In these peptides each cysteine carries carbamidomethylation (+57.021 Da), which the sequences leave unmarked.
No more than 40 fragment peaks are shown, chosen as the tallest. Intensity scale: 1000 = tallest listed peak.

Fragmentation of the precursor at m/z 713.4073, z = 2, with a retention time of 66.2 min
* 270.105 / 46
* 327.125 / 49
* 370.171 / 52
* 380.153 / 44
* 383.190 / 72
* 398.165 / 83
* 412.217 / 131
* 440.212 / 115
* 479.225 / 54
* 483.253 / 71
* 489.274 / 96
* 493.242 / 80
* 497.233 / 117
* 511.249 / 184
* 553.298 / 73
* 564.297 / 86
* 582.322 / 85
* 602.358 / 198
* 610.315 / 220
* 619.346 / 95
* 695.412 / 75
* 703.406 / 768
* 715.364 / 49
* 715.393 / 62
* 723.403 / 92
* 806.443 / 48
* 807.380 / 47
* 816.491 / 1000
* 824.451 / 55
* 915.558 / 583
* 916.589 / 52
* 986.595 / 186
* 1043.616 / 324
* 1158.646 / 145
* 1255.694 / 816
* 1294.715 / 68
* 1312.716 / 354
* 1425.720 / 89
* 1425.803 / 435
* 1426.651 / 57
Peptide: LGPDGAVLTITNVR, probability 99%
Modifications: none
Monoisotopic mass: 1424.7987 Da
Error: +0.9 ppm
Intensity explained: 87%
Bonds covered: 10 of 13
Measured neutral mass: 1424.800 Da
Residues whose order the peaks leave open: T11-R14
Assignments: internal GPD (270.105), b4 (383.190), a5 (412.217), b5 (440.212), a6 (483.253), y4 (489.274), b6-H2O (493.242), b6 (511.249), internal PDGAVL (553.298), a7 (582.322), y5 (602.358), b7 (610.315), y12-H2O++ (619.346), y6 (703.406), b8 (723.403), b9-H2O (806.443), y7 (816.491), b9 (824.451), y8 (915.558), y9 (986.595), y10 (1043.616), y11 (1158.646), y12 (1255.694), y13-H2O (1294.715), y13 (1312.716), parent (1425.803)

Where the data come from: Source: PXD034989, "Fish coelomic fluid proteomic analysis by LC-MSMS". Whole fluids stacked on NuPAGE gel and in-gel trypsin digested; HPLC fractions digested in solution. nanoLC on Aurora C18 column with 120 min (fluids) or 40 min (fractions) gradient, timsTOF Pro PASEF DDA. Digest: trypsin. For these measurements the instrument was timsTOF Pro.